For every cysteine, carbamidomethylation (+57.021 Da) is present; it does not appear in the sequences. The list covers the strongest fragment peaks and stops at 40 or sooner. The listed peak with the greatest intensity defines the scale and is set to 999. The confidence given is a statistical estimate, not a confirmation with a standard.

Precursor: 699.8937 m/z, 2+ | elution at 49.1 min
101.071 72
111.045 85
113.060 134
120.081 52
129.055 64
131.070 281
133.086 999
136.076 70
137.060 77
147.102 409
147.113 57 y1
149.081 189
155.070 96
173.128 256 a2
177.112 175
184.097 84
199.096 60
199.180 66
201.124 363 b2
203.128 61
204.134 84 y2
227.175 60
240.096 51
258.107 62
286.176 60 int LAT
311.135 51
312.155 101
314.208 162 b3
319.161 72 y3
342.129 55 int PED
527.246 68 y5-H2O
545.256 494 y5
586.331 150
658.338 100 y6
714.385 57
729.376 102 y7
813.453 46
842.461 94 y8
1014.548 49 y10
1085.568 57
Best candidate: SLLATALALPEDGK (very high)
Modified residues: none | Molecular formula: C62H107N15O21 | Calculated monoisotopic mass: 1397.7766 Da | Share of listed intensity explained: 36% | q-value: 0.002 | Measured neutral mass: 1397.773 Da | Residues whose order the peaks leave open: S1-L2, T5-A6, P10-E11

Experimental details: The sample comes from Oryza sativa. Experimental condition: material: etiolated seedlings; treatment: ethylene; dose: 10 μL/L; time: 8 h ethylene, 2-day-old seedlings; extract: GFP-Trap immunoprecipitation. Cleaved with trypsin. Spectrometer: Q Exactive.